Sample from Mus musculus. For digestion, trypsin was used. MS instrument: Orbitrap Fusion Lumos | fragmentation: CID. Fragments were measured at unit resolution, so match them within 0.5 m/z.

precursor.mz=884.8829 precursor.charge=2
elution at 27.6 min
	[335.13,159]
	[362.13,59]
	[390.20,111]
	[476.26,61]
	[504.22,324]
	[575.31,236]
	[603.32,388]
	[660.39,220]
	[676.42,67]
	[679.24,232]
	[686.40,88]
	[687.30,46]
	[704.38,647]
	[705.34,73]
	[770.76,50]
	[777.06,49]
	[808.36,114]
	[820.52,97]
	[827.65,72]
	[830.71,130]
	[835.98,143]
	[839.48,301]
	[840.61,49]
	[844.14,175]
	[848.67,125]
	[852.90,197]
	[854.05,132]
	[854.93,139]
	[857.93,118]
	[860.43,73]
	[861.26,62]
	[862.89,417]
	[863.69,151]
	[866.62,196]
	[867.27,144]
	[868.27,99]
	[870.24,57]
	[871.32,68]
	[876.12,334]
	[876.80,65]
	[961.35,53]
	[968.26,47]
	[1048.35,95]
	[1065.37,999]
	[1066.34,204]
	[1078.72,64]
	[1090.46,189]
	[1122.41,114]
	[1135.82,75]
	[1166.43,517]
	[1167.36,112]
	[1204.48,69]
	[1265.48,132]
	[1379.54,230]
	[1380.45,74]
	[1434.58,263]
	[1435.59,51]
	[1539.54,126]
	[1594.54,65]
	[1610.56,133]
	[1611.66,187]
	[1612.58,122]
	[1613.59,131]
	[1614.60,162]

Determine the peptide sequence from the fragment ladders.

The 2+ precursor ion, m/z 884.8829, has neutral mass 1767.751 Da.

y series, C-terminal residue first, counted from water plus a proton (19.018):
y2 335.13: +316.11 = a gap (could be C(+57.02) + R, in either order)
y ion 679.24: +344.11 = a gap that this step does not resolve
y ion 808.36: +129.12 = E
y ion 968.26: +159.90 = C(+57.02)
y ion 1065.37: +97.11 = P
y ion 1166.43: +101.06 = T
y ion 1265.48: +99.05 = V
y ion 1379.54: +114.06 = N
Final y -> MH+: 389.22 = C(+57.02) with the terminal +229.16

Reading from the N-terminal end, the b series starts at a proton (1.007):
b1 390.20: +389.19 = C(+57.02) with the terminal +229.16
b2 504.22: +114.02 = N
b3 603.32: +99.10 = V
b4 704.38: +101.06 = T
b6 961.35: +256.97 = a gap (could be A + W, or C(+57.02) + P, or E + Q, or R + T, in either order)
b7 1090.46: +129.11 = E
b8 1204.48: +114.02 = N
b10 1434.58: +230.10 = a gap (could be D + D, or E + T, or M + V, in either order)
b11 1594.54: +159.96 = C(+57.02)
Going from the last b ion to the whole peptide (MH+ minus water): 156.21 = R

So far the sequence reads (tmt)-C(cam)NVTPC(cam)EN<230.10>C(cam)R, with masses in place of the unread parts.

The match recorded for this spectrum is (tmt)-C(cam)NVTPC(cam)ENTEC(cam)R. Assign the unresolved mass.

TE weighs 230.090, for the gap of 230.10.
Total: 1767.754 Da calculated, 1767.751 Da from the precursor.

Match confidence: very high
Peak annotations: {"y2": 335.13, "y5": 679.24, "y6": 808.36, "y7": 968.26, "y8": 1065.37, "y9": 1166.43, "y10": 1265.48, "y11": 1379.54, "b1": 390.20, "b2": 504.22, "b3": 603.32, "b4": 704.38, "b6": 961.35, "b7": 1090.46, "b8": 1204.48, "b10": 1434.58, "b11": 1594.54, "y8-NH3": 1048.35, "b4-H2O": 686.40, "a1": 362.13, "a2": 476.26, "a3": 575.31, "a4": 676.42, "prec-H2O 2+": 876.12, "b4 13C": 705.34, "y8 13C": 1066.34, "y9 13C": 1167.36, "y11 13C": 1380.45, "b10 13C": 1435.59}